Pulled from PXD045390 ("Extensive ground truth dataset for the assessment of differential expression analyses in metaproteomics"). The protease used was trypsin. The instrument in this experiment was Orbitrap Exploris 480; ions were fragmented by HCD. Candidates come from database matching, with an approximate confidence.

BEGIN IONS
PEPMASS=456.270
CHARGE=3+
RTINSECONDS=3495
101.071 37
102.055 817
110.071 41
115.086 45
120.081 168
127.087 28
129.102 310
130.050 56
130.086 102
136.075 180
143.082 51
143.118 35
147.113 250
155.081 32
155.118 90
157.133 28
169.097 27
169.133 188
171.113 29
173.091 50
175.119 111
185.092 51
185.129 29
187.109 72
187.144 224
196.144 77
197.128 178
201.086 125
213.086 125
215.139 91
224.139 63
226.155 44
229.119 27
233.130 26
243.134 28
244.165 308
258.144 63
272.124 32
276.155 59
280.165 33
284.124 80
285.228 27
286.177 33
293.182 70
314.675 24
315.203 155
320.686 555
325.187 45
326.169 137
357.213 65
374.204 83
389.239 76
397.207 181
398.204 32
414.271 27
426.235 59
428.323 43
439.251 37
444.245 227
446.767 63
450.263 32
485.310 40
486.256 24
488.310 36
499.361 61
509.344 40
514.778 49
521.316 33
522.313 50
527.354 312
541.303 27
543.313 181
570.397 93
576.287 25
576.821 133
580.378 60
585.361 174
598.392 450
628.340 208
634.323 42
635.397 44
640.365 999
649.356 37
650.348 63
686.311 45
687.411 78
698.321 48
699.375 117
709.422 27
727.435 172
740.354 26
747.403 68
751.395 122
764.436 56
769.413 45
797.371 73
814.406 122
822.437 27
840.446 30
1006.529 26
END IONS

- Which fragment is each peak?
  147.113: y1 +K, 244.165: y2 +P, 315.203: y3 +A, 444.245: y4 +E, 543.313: y5 +V, 640.365: y6 +P, 320.686: y6++, 769.413: y7 +E, 840.446: y8 +A, 527.354: b5, 598.392: b6 +A, 727.435: b7 +E, 129.102: y1-H2O, 130.086: y1-NH3, 226.155: y2-H2O, 426.235: y4-H2O, 751.395: y7-H2O, 822.437: y8-H2O, 509.344: b5-H2O, 580.378: b6-H2O, 709.422: b7-H2O, 499.361: a5, 570.397: a6, 450.263: p-H2O+++, 272.124: internal-AAE, 286.177: internal-TIA, 326.169: internal-EPV, 357.213: internal-TIAA, 397.207: internal-AEPV, 102.055: E immonium

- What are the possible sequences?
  {"KITIAAEPVEAPK": 0.98}

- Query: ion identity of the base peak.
  The annotation at m/z 640.365 is y6, which stands for the last 6 residues (PVEAPK), charge 1+.